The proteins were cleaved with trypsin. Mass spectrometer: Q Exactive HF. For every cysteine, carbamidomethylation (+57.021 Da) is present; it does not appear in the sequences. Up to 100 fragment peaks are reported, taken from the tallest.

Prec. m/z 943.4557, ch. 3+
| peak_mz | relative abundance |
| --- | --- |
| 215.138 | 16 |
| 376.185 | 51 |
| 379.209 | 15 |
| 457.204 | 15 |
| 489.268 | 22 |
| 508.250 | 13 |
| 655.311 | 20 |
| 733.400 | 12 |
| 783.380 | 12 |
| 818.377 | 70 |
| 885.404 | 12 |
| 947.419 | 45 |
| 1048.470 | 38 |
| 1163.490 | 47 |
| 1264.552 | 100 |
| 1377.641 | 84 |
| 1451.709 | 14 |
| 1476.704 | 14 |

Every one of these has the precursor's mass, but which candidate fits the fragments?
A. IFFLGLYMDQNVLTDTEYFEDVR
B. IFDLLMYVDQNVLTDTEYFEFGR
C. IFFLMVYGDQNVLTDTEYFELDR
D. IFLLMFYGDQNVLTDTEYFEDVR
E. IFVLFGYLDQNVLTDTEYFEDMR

B, that is, IFDLLMYVDQNVLTDTEYFEFGR. How many b and y ions does each candidate match? 0 for A, 14 for B, 0 for C, 0 for D and 0 for E.

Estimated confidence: 99%
Assignments:
1264.552 → y10+
1377.641 → y11+
818.377 → y6+
376.185 → b3+
1163.490 → y9+
947.419 → y7+
1048.470 → y8+
489.268 → b4+
655.311 → y5+
215.138 → LT internal
457.204 → VDQN internal
379.209 → y3+
1476.704 → y12+
1451.709 → b12+
508.250 → y4+
733.400 → b6+